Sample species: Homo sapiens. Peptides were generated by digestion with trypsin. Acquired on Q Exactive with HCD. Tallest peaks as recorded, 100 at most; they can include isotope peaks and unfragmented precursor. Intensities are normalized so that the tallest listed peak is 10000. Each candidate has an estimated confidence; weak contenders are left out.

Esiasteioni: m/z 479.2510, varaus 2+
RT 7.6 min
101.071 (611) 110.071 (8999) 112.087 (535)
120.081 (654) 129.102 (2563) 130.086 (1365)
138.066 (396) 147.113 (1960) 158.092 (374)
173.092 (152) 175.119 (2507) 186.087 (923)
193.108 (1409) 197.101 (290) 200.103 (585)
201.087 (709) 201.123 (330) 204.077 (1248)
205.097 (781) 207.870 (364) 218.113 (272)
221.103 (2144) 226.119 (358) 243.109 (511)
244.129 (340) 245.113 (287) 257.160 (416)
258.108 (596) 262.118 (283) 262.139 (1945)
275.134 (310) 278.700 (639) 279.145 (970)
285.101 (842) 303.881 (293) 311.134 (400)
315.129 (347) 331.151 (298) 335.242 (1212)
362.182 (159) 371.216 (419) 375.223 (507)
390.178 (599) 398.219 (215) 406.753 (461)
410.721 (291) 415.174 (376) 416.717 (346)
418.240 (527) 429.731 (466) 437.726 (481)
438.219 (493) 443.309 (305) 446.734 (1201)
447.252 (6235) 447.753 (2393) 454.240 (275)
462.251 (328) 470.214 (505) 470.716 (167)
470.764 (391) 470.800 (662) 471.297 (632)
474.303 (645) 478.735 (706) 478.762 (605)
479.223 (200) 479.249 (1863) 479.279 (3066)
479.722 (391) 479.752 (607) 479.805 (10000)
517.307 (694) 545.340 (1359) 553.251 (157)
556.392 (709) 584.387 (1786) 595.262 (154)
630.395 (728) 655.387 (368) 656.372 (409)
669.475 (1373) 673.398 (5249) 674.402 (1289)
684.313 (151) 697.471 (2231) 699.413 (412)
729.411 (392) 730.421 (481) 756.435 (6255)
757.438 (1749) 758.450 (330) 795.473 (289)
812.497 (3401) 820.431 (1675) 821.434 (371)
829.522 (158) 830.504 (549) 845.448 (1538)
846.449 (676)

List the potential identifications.
HM(+15.99)QASLVR
How sure: 99%

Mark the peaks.
  101.071 immonium Q
  110.071 immonium H
  112.087 immonium R-NH3
  158.092 y1-NH3
  175.119 y1
  221.103 b2-CH4SO
  257.160 y2-NH3
  285.101 b2
  410.721 y7²⁺
  447.252 p-CH4SO²⁺
  447.753 p-CH4SO²⁺ isotope
  474.303 y4
  479.249 p²⁺
  479.752 p²⁺ isotope
  545.340 y5
  655.387 y6-H2O
  656.372 y6-NH3
  673.398 y6
  674.402 y6 isotope
  684.313 b6
  756.435 y7-CH4SO
  757.438 y7-CH4SO isotope
  820.431 y7
  821.434 y7 isotope
Further peaks fit a co-eluting peptide: RKSVLLDK (2+), giving y1 147.113, y2 262.139, y3 375.223, b5 584.387, b6 697.471, b7 812.497